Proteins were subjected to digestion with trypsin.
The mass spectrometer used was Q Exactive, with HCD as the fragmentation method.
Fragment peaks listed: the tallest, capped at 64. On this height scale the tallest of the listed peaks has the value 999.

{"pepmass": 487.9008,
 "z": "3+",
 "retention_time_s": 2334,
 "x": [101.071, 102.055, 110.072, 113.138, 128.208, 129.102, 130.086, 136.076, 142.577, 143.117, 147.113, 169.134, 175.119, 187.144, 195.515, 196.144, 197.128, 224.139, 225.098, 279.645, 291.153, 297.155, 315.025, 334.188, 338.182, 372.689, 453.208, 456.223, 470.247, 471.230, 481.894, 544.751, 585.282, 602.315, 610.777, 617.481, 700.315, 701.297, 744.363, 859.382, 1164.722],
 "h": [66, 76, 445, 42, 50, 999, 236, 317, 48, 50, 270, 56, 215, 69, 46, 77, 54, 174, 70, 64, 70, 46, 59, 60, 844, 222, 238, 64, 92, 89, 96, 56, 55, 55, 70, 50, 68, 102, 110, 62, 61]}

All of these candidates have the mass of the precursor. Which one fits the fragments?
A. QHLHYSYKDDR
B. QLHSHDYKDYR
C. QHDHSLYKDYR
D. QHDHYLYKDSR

Answer B: QLHSHDYKDYR. Counting the matched b and y ions gives 1 for A, 8 for B, 6 for C and 1 for D.

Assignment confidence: confident
Peak labels: y2 338.182, imm. H 110.072, imm. Y 136.076, y3 453.208, y5 2+ 372.689, y1 175.119, b2-H2O 224.139, y5 744.363, b6-NH3 701.297, prec-H2O 3+ 481.894, y4 2+ 291.153, y9 2+ 610.777, int. HS 225.098, b6-H2O 700.315, a1 101.071, y6 859.382, b5-H2O 585.282